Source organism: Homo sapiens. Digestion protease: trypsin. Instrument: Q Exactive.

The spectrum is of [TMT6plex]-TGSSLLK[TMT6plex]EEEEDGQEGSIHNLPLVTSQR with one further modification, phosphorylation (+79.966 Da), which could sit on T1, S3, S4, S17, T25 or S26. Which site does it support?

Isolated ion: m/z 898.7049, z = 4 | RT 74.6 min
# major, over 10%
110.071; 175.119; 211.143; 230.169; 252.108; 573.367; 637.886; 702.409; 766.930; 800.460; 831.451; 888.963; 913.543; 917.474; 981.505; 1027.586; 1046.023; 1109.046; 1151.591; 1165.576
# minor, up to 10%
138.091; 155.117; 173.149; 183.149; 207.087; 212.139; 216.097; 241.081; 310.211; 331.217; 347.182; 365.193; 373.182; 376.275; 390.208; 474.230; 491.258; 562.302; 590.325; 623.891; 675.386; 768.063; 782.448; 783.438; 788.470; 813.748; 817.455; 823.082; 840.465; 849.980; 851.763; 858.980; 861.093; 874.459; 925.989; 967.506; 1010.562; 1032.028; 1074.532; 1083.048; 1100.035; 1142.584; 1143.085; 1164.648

The site turns out to be S17: [TMT6plex]-TGSSLLK[TMT6plex]EEEEDGQEGS[Phospho]IHNLPLVTSQR. The modification must be on S17, not on T25, to fit y7+ at 800.460, y8+ at 913.543 and y9+ at 1027.586. Ion evidence (y7+ at 800.460, y8+ at 913.543 and y9+ at 1027.586) fits S17, not S26. The fragment evidence, b7++ at 573.367, b9++ at 702.409 and b12++ at 888.963, agrees with S17 but not with S4.

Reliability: 99%
Fragment ions: Imm-H (110.07), y1+ (175.12), LP-CO internal (183.15), LP internal (211.14), SQ internal (216.10), cleaved tag (230.17), HN internal (252.11), PLV internal (310.21), b1+ (331.22), IHN internal (365.19), y3-NH3+ (373.18), y3+ (390.21), y4-NH3+ (474.23), y4+ (491.26), b4+ (562.30), b7++ (573.37), y5+ (590.33), b8++ (637.89), b5+ (675.39), b9++ (702.41), b10++ (766.93), y7-H2O+ (782.45), y7-NH3+ (783.44), b6+ (788.47), y7+ (800.46), b11++ (831.45), b12++ (888.96), y8+ (913.54), b13++ (917.47), b14++ (981.51), y9-NH3+ (1010.56), y9+ (1027.59), b15++ (1046.02), b16++ (1074.53), b17-H3PO4++ (1109.05), y10+ (1164.65)